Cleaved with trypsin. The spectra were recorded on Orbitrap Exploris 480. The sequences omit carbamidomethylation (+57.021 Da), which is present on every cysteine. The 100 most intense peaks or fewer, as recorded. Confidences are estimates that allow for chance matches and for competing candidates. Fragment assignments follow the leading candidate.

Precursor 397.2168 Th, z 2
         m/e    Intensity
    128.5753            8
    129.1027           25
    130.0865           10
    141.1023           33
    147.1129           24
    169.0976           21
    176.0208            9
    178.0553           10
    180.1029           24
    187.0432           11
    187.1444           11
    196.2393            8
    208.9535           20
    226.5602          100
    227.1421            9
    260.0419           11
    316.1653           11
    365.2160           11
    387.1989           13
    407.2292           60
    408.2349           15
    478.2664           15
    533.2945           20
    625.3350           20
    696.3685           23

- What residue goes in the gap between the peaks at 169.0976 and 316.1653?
  A difference of 147.0677 is observed; it matches phenylalanine (F), residue mass 147.0684.

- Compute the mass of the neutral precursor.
  With 1.00728 as the proton mass, (m/z − 1.00728) × 2 = 792.419 Da.

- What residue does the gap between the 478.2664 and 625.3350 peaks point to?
  That is a gap of 147.0686, so it matches phenylalanine (F) (residue mass 147.0684).

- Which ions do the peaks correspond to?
    407.23 y3
  141.10 a2
  129.10 y1-H2O
  147.11 y1
  696.37 y6
  169.10 b2
  625.34 y5
  478.27 y4
  408.23 y3 iso1
  387.20 b4
  316.17 b3
  130.09 y1-NH3

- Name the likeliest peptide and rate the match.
  PAFAPYK
Match confidence: 99%

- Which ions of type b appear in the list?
  b2, b3 and b4.